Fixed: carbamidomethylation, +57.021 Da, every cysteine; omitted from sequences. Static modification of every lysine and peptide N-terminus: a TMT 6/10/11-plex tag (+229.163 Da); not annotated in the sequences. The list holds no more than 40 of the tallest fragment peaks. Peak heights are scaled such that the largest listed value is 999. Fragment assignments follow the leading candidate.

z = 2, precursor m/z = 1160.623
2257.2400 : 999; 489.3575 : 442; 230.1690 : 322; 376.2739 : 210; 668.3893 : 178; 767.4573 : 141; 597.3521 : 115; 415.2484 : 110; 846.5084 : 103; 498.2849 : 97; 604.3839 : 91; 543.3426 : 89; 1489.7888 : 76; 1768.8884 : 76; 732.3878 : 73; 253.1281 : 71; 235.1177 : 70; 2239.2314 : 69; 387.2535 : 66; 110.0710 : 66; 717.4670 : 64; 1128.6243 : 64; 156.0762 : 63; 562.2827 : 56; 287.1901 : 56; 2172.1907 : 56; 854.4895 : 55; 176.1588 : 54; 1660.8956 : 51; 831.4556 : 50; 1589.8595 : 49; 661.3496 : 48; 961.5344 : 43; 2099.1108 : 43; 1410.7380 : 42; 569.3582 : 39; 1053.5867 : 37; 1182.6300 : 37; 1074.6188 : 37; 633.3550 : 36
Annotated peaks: 376.2739 y1 +K, 489.3575 y2 +L, 604.3839 y3 +D, 717.4670 y4 +L, 846.5084 y5 +E, 961.5344 y6 +D, 1074.6188 y7 +L, 1489.7888 y11, 287.1901 b1 +G, 415.2484 b2 +Q, 562.2827 b3 +M[Oxidation], 661.3496 b4 +V, 732.3878 b5 +A, 831.4556 b6 +V, 498.2849 b3-CH4SO, 597.3521 b4-CH4SO, 668.3893 b5-CH4SO, 767.4573 b6-CH4SO, 854.4895 b7-CH4SO, 1053.5867 b9-CH4SO, 1182.6300 b10-CH4SO, 1410.7380 b12-CH4SO, 387.2535 a2, 633.3550 a4, 1128.6243 precursor-CH4SO++, 230.1690 cleaved tag
Potential peptides:
* GQM[Oxidation]VAVSAQELDELDLK, probability 99%
Elemental formula: C94[13C]8H172N22[15N]2O34S; Calculated monoisotopic mass: 2319.2398 Da; Protein's organism: Nematostella vectensis; Observed mass: 2319.231 Da

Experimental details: The sample under study is from Nematostella vectensis. Sample details: material: decellularized mesoglea (extracellular matrix). Proteins were subjected to digestion with trypsin. Tandem mass spectra were obtained on Q Exactive.